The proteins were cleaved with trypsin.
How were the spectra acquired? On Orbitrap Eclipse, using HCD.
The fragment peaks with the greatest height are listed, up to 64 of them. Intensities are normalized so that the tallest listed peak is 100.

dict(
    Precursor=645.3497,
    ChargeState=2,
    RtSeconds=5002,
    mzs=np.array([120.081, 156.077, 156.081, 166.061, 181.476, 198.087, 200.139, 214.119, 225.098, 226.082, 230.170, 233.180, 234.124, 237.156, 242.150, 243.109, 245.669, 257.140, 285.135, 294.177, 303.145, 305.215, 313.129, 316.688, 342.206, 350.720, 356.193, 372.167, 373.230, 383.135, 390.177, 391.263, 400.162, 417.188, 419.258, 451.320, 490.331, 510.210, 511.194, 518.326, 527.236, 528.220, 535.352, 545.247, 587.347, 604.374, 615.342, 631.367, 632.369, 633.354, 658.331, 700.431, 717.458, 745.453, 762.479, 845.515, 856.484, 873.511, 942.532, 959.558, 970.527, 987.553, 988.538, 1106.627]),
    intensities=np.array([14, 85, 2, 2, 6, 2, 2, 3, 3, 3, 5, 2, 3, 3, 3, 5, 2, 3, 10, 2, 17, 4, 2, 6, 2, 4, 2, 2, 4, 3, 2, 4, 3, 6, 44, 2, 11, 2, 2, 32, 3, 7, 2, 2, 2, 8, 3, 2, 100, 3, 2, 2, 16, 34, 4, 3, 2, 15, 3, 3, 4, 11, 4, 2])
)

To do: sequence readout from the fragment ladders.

The precursor m/z of 645.3497 at charge 2+ translates to a neutral mass of 1288.685 Da.

y ladder as read from the C-terminus, with water plus a proton (19.018) as the base:
y1 156.077: +137.059 = H
y2 303.145: +147.068 = F
y3 417.188: +114.043 = N
y4 545.247: +128.059 = Q
y5 658.331: +113.084 = L/I
Last y ion to whole peptide (MH+): 631.36 = unidentified residues

b series (read from the N-terminus; start 1.007, a proton):
b1 419.258: +418.251 = N with the terminal +304.21
b2 518.326: +99.068 = V
b3 632.369: +114.043 = N
b4 745.453: +113.084 = L/I
b5 873.511: +128.058 = Q
b6 987.553: +114.042 = N
Gap between the last b ion and the whole peptide (MH+, less water): 284.13 = maybe F + H; order not shown

Match = [+304.2071]-NVNIQNFH, mass (calc.) = 1288.685 Da. Note that the steps do not separate L from I.

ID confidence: high, 99%
Labelled peaks:
mz,ion
120.081,F immonium
156.077,y1
214.119,internal VN
242.150,internal IQ
243.109,internal QN
285.135,y2-18
303.145,y2
305.215,cleaved tag
356.193,internal NIQ
390.177,internal QNF
391.263,a1
400.162,y3-17
417.188,y3
419.258,b1
490.331,a2
518.326,b2
527.236,y4-18
528.220,y4-17
545.247,y4
604.374,a3
615.342,b3-17
632.369,b3
658.331,y5
717.458,a4
745.453,b4
845.515,a5
856.484,b5-17
873.511,b5
959.558,a6
970.527,b6-17
987.553,b6